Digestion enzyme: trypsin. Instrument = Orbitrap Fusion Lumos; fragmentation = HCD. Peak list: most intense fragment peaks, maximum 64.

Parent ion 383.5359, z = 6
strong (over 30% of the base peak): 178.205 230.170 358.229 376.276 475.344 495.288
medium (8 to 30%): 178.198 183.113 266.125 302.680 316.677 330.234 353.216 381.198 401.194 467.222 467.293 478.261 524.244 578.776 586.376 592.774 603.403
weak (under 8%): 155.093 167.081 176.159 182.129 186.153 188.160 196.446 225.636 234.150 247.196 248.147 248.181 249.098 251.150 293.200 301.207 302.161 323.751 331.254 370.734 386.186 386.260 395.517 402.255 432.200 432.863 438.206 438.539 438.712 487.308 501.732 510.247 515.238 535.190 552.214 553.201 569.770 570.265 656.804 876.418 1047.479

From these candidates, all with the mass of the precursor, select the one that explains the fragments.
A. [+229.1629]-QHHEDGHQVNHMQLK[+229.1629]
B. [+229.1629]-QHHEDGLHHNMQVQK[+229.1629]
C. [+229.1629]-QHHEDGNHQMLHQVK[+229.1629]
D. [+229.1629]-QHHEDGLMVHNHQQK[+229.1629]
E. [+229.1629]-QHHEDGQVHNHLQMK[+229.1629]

The peptide is [+229.1629]-QHHEDGNHQMLHQVK[+229.1629] (C). b and y ions matched: 9 for A, 10 for B, 18 for C, 9 for D and 9 for E.

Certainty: high
Fragment ions: intact tag = 230.170; b2++ = 248.147; int(LH) = 251.150; int(HQ) = 266.125; b3++ = 316.677; a1 = 330.234; b1 = 358.229; y4++ = 370.734; y1 = 376.276; b4++ = 381.198; b8+++ = 395.517; b9+++ = 438.206; b9+++ M+1 = 438.539; b5++ = 438.712; b6++ = 467.222; a2 = 467.293; y2 = 475.344; b2-NH3 = 478.261; b2 = 495.288; int(HQML) = 510.247; b7-H2O++ = 515.238; b7++ = 524.244; y3-NH3 = 586.376; b8++ = 592.774; y3 = 603.403; b9++ = 656.804; b5 = 876.418; b7 = 1047.479